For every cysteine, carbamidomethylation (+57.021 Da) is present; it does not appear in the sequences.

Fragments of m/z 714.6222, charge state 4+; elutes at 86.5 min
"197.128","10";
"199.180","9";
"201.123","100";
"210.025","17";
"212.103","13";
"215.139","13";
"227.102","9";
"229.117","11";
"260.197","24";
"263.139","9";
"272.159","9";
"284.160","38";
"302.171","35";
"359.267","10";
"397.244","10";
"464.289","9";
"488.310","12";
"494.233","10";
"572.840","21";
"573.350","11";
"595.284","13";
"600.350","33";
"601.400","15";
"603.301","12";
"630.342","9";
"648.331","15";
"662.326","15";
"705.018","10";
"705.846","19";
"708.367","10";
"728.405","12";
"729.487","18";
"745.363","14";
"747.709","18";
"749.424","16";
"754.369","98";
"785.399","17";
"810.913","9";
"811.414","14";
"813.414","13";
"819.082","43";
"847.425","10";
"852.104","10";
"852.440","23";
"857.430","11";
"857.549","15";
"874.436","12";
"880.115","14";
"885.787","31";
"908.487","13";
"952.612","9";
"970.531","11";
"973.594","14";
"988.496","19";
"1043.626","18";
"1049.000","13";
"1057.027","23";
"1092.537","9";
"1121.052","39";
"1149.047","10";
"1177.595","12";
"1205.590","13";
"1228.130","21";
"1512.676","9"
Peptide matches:
* SITVTLGAHN[Deamidated]ITEEEDTWQKLEVIK - 0.99
Mods: deamidation on N10
Formula: C126H203N31O44
Monoisotopic mass: 2854.4600 Da
Precursor mass error: -0.1 ppm
Share of listed intensity explained: 53%
Cleavages seen: 16 of 24
Source protein: Chymase (CMA1, P23946)
Residues: 71-95
Taxon: Homo sapiens
Precursor neutral mass: 2854.460 Da
Residues whose order the peaks leave open: S1-I2, N10-I11, T12-D16, K20-L21, I24-K25
Assigned peaks:
201.123: b2
819.082: y21^3+
1121.052: y19^2+
284.160: b3-18
302.171: b3
885.787: y23^3+
260.197: y2
1057.027: y17^2+
852.440: y22^3+ isotope
1228.130: y21^2+
572.840: y9^2+
988.496: y16^2+
729.487: y6
747.709: y19^3+
1043.626: y8
785.399: y20^3+
857.549: y7
215.139: internal IT
874.436: y14^2+
1177.595: y20^2+
488.310: y4
229.117: internal N[Deamidated]I
359.267: y3
852.104: y22^3+
197.128: internal IT-18
705.018: y17^3+
1092.537: y18^2+
272.159: internal TLG

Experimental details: Source species: Homo sapiens. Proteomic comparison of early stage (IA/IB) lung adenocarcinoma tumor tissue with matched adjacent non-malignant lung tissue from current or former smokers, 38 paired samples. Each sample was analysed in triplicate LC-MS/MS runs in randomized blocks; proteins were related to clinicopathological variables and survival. Protein digestion was performed with trypsin. MS2 fragmentation method: HCD.